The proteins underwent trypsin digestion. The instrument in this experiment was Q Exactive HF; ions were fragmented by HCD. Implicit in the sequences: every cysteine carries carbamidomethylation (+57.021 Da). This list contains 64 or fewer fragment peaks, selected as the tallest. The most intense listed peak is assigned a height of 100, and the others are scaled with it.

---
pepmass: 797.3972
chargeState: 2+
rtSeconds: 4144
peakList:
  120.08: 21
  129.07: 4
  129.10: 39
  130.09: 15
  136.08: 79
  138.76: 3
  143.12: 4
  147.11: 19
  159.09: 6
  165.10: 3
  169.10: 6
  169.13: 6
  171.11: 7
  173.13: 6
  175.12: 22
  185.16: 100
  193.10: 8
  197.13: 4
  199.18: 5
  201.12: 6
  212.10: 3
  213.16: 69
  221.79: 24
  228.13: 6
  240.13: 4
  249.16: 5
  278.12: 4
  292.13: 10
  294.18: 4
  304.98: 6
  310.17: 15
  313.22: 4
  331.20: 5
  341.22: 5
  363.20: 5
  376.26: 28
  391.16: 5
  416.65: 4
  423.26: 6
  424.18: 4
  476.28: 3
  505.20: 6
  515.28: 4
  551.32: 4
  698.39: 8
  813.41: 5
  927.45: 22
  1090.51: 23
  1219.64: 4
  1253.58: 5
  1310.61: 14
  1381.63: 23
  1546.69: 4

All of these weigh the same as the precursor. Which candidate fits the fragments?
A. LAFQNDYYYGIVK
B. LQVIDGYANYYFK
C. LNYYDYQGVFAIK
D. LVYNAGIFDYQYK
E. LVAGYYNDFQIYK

E (LVAGYYNDFQIYK).

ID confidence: very high, 99%
Identified fragments: F immonium = 120.08 | internal AG = 129.07 | y1-H2O = 129.10 | y1-NH3 = 130.09 | Y immonium = 136.08 | internal VA-CO = 143.12 | y1 = 147.11 | internal VA = 171.11 | a2 = 185.16 | b2 = 213.16 | internal VAG = 228.13 | internal AGY = 292.13 | y2 = 310.17 | b4 = 341.22 | internal DFQ = 391.16 | y3 = 423.26 | internal NDFQ = 505.20 | y4 = 551.32 | y5 = 698.39 | y6 = 813.41 | y7 = 927.45 | y8 = 1090.51 | y9 = 1253.58 | y10 = 1310.61 | y11 = 1381.63